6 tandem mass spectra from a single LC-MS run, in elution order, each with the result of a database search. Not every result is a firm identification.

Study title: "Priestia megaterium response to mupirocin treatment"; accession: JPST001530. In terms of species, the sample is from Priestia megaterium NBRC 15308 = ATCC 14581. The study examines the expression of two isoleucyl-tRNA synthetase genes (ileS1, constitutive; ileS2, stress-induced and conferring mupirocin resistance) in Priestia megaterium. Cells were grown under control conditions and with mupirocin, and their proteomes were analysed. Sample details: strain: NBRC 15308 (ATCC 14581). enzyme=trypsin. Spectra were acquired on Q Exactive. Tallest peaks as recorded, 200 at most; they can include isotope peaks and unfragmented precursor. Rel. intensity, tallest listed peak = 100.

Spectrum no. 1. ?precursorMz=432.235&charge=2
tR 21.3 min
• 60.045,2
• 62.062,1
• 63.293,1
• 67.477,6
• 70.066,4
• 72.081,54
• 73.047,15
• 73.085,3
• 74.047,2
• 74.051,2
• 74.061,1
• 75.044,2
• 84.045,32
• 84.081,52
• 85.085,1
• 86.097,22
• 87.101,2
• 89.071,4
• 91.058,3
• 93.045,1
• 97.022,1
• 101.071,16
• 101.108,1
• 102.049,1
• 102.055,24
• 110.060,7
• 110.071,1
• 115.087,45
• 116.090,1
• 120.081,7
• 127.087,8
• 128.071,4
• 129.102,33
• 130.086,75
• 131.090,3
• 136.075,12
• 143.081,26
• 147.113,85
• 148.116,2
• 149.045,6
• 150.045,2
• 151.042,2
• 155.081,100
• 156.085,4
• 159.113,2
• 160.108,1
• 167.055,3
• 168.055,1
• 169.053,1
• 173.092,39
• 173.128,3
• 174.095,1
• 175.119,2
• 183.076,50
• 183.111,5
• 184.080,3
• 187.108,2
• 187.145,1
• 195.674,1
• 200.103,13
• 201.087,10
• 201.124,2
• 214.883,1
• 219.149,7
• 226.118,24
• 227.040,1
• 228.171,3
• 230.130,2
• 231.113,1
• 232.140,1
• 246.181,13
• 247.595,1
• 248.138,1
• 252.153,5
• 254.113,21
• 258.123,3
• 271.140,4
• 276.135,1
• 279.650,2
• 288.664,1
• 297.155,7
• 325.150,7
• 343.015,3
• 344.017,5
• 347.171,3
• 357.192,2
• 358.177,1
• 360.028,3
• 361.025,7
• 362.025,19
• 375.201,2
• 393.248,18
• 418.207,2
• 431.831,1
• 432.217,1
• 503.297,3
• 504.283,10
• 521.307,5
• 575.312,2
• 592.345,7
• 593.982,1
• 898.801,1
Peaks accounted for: y1 at 147.113 | y2 at 246.181 | y3 at 393.248 | y4 at 521.307 | y5 at 592.345 | b2 at 201.087 | y1-H2O at 129.102 | y1-NH3 at 130.086 | y2-H2O at 228.171 | y4-H2O at 503.297 | y4-NH3 at 504.283 | y5-NH3 at 575.312 | b2-H2O at 183.076 | b3-H2O at 254.113 | b4-H2O at 325.150 | a1 at 102.055 | a2 at 173.092 | internal AA-CO at 115.087 | internal AA at 143.081 | internal AQ at 200.103 | internal QF-CO at 248.138 | internal AAQ at 271.140 | internal QF at 276.135 | internal AQF at 347.171 | internal QFV at 375.201 | internal AAQF at 418.207 | V immonium at 72.081 | E-H2O immonium at 84.045 | K-NH3 immonium at 84.081 | Q immonium at 101.071 | K immonium at 101.108 | F immonium at 120.081 | V immonium isotope at 73.085 | K-NH3 immonium isotope at 85.085 | internal AA-CO isotope at 116.090 | y1-NH3 isotope at 131.090 | y1 isotope at 148.116 | a2 isotope at 174.095 | b2-H2O isotope at 184.080
Candidate sequences:
- EAAAQFVK (prob. 99%)
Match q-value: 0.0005; Source protein: Aminotransferase (BG04_3606, A0A0B6ALA0); Neutral mass: 862.455 Da

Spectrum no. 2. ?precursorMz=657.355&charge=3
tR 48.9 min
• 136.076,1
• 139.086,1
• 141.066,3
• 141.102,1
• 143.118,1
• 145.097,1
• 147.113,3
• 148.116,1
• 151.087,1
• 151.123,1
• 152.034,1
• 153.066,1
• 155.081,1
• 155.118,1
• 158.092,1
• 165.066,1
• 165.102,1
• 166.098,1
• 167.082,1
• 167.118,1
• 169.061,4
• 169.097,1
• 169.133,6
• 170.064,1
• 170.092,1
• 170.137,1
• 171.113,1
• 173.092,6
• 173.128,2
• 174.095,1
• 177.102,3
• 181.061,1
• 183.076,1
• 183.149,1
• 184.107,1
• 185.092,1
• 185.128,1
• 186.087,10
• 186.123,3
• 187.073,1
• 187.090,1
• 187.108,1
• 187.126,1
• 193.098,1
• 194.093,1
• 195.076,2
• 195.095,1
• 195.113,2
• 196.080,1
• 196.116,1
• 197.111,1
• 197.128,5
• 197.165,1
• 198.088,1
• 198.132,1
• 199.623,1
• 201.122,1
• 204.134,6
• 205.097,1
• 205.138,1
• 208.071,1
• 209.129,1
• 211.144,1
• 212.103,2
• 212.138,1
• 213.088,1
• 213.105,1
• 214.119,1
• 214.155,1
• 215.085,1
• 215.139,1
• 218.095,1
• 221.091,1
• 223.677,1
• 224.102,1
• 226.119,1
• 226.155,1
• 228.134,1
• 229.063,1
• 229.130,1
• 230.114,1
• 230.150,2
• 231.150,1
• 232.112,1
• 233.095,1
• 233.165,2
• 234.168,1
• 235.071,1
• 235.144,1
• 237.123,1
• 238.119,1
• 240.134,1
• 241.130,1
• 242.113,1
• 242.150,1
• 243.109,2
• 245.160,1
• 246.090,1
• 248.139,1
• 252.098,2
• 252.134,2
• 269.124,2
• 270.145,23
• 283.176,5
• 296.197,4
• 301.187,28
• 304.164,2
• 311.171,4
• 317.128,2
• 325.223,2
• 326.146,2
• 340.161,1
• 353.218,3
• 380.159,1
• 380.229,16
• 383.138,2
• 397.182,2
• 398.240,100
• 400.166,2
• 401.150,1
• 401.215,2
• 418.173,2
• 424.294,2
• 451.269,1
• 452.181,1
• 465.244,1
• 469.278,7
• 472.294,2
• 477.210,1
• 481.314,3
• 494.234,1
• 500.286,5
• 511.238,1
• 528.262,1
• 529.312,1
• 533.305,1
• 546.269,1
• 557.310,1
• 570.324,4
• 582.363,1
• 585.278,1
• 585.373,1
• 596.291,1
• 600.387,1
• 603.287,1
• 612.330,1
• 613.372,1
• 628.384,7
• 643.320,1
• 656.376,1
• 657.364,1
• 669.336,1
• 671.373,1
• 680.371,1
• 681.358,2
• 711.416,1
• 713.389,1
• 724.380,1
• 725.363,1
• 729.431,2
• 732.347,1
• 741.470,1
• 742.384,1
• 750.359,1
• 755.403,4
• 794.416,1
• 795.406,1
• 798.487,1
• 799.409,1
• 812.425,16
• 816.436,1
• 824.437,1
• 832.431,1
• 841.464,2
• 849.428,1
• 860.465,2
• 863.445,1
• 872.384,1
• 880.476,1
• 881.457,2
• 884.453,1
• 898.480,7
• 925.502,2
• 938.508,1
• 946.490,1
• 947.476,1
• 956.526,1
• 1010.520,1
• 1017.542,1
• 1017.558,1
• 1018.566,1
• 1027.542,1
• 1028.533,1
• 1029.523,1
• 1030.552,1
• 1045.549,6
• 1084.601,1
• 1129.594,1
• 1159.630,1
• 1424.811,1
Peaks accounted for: y1 at 147.113 | y2 at 204.134 | y3 at 301.187 | y4 at 398.240 | y4^2+ at 199.623 | y5 at 469.278 | y5^2+ at 235.144 | y6 at 570.324 | y8 at 755.403 | y9 at 812.425 | y10 at 925.502 | y12 at 1129.594 | b2 at 186.087 | b3 at 317.128 | b4 at 418.173 | b5 at 546.269 | b6 at 643.320 | b7 at 742.384 | b8 at 841.464 | b9 at 898.480 | b10 at 1045.549 | y2-H2O at 186.123 | y2-NH3 at 187.108 | y3-H2O at 283.176 | y4-H2O at 380.229 | y7-H2O at 680.371 | y7-NH3 at 681.358 | y9-H2O at 794.416 | y9-NH3 at 795.406 | b2-NH3 at 169.061 | b4-H2O at 400.166 | b4-NH3 at 401.150 | b5-H2O at 528.262 | b7-H2O at 724.380 | b7-NH3 at 725.363 | b8-NH3 at 824.437 | b9-H2O at 880.476 | b9-NH3 at 881.457 | b10-H2O at 1027.542 | a2 at 158.092 | a10 at 1017.558 | internal AP-CO at 141.102 | internal IG-CO at 143.118 | internal TA-CO at 145.097 | internal PG at 155.081 | internal PP-CO at 167.118 | internal AP at 169.097 | internal PV-CO at 169.133 | internal IG at 171.113 | internal TA at 173.092 | internal GF-CO at 177.102 | internal PP at 195.113 | internal PV at 197.128 | internal GF at 205.097 | internal QT-H2O at 212.103 | internal TK-H2O at 212.138 | internal MT-H2O at 215.085 | internal NM-CO at 218.095 | internal KP at 226.155 | internal IGG at 228.134 | internal QT at 230.114 | internal TK at 230.150 | internal MT at 233.095 | internal GGQ at 243.109 | internal NM at 246.090 | internal PPG at 252.134 | internal TAP at 270.145 | internal PVV at 296.197 | internal VGF at 304.164 | internal KPV at 325.223 | internal PVVG at 353.218 | internal KPVV at 424.294 | internal PVVGF at 500.286 | internal PVVGFI at 613.372 | y1 isotope at 148.116 | b2-NH3 isotope at 170.064 | internal PV-CO isotope at 170.137 | internal TA isotope at 174.095 | b2 isotope at 187.090 | internal PP isotope at 196.116 | internal PV isotope at 198.132 | y2 isotope at 205.138 | internal QT-H2O isotope at 213.105 | a10 isotope at 1018.566
Candidate sequences:
- ANMTKPVVGFIGGQTAPPGK (prob. 99%)
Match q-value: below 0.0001; Source protein: Succinate--CoA ligase [ADP-forming] subunit alpha (sucD, A0A0B6AQA9); Neutral mass: 1969.043 Da

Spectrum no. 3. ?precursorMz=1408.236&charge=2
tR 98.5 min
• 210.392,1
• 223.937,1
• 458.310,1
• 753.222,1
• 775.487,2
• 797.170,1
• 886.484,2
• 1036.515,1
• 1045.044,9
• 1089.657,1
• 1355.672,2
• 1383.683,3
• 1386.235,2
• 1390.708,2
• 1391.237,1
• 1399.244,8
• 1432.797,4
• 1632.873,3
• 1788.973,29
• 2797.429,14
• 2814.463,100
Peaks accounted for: y4 at 458.310 | y7 at 775.487 | y14 at 1432.797 | y16 at 1632.873 | y17 at 1788.973 | y20^2+ at 1045.044 | b14 at 1383.683 | y17-NH3^2+ at 886.484 | parent-H2O^2+ at 1399.244
Candidate sequences:
- GLAATAIEANDRAEANASNSIGLFGLLR (prob. 60%)
Neutral mass: 2814.457 Da

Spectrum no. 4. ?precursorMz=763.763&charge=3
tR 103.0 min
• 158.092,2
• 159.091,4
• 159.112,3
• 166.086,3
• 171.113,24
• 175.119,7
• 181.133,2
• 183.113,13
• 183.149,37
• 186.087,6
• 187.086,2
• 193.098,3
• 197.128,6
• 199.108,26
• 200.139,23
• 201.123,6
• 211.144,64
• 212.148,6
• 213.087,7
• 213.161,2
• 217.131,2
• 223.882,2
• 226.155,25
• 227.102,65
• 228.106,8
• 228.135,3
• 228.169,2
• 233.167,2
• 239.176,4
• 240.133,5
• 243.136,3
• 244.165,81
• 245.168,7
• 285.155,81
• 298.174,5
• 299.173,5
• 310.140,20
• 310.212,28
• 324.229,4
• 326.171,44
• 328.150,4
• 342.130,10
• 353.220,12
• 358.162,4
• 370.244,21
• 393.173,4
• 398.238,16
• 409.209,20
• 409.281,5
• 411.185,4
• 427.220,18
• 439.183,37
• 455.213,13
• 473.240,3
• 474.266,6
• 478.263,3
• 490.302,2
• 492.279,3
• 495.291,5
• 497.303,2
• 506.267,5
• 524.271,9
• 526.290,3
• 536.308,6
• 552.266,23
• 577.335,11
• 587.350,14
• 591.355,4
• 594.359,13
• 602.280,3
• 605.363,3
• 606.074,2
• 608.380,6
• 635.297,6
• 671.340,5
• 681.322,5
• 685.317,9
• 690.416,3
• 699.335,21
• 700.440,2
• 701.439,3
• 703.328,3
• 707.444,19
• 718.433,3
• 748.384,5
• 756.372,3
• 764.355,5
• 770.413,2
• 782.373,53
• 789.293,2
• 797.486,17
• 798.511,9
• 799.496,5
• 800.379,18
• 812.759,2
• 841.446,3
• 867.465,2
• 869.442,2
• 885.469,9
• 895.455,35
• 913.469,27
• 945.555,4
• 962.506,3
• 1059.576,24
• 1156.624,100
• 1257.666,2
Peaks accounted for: y2 at 244.165 | y5 at 605.363 | y9 at 1059.576 | y10 at 1156.624 | y11 at 1257.666 | y15^2+ at 841.446 | b2 at 171.113 | b3 at 285.155 | b4 at 398.238 | b5 at 495.291 | b6 at 608.380 | b7 at 707.444 | y2-H2O at 226.155 | y5-H2O at 587.350 | y6-H2O at 700.440 | b5-NH3 at 478.263 | b6-NH3 at 591.355 | b7-NH3 at 690.416 | a4 at 370.244 | internal VTP at 298.174 | internal ANI at 299.173 | internal PPD at 310.140 | internal PLV at 310.212 | internal IPL at 324.229 | internal VPE at 326.171 | internal PDE at 342.130 | internal DEL at 358.162 | internal TPPD at 411.185 | internal PEVT at 427.220 | internal PPDE at 439.183 | internal PDEL at 455.213 | internal PEVTP at 524.271 | internal PLVPE at 536.308 | internal PPDEL at 552.266 | internal PDELF at 602.280 | internal PPDELF at 699.335 | internal PDELFT at 703.328 | y2 isotope at 245.168
Candidate sequences:
- VANIPLVPEVTPPDELFTIPK (prob. 99%)
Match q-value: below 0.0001; Source protein: Putative pyruvate, phosphate dikinase regulatory protein (BG04_5383, A0A0B6AST0); Neutral mass: 2288.267 Da

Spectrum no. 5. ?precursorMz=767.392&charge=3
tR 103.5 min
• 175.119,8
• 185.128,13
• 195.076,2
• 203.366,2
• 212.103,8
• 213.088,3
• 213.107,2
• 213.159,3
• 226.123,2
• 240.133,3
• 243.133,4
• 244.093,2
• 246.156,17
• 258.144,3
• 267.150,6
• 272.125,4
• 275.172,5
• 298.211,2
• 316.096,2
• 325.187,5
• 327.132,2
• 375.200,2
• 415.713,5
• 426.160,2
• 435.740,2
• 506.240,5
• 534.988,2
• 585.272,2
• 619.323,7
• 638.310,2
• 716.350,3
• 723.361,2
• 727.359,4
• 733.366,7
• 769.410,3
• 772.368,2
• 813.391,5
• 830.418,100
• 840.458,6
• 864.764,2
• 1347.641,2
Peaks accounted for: y1 at 175.119 | y2 at 246.156 | y3 at 375.200 | y4 at 506.240 | y5 at 619.323 | y6 at 733.366 | y7 at 830.418 | y7^2+ at 415.713 | y12 at 1347.641 | b2 at 185.128 | b3 at 298.211 | y7-NH3 at 813.391 | b8-H2O at 723.361 | internal PN at 212.103 | internal VL at 213.159 | internal IE at 243.133 | internal GAD at 244.093 | internal IPN at 325.187 | internal PNLME at 585.272 | internal PN isotope at 213.107
Candidate sequences:
- ALIEAGADVLACETIPNLMEAR (prob. 99%)
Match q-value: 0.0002; Source protein: S-methylmethionine:homocysteine methyltransferase (BG04_3143, A0A0B6ANZ5); Neutral mass: 2299.154 Da

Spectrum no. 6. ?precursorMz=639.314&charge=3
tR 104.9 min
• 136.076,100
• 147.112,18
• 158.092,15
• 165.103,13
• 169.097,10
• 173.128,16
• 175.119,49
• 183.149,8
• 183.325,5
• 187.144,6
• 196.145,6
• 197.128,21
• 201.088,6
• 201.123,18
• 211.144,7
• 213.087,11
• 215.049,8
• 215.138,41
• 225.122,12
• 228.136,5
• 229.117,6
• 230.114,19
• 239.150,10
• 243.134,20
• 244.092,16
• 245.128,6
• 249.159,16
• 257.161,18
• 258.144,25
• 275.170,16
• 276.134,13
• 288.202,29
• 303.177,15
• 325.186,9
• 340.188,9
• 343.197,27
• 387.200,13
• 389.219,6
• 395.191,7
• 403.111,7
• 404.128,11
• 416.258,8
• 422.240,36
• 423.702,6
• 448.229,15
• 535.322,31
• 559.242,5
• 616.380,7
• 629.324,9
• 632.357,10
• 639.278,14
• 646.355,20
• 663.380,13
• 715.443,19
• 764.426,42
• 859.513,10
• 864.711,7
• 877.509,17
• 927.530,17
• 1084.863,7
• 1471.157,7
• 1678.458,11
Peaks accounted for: y1 at 147.112 | y2 at 275.170 | y3 at 422.240 | y4 at 535.322 | y5 at 663.380 | y6 at 764.426 | y7 at 877.509 | b2 at 243.134 | y2-H2O at 257.161 | y2-NH3 at 258.144 | y5-NH3 at 646.355 | b2-H2O at 225.122 | a2 at 215.138 | internal TQ at 230.114 | internal DQ at 244.092 | internal FQ at 276.134 | internal LTQ-H2O at 325.186 | internal LTQ at 343.197 | internal QLF at 389.219 | Y immonium at 136.076
Candidate sequences:
- ELVDQCGMYLTQLFQK (prob. 99%)
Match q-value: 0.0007; Source protein: Peptidase M20/M25/M40 family protein (BG04_2619, A0A0B6AJM8); Neutral mass: 1914.920 Da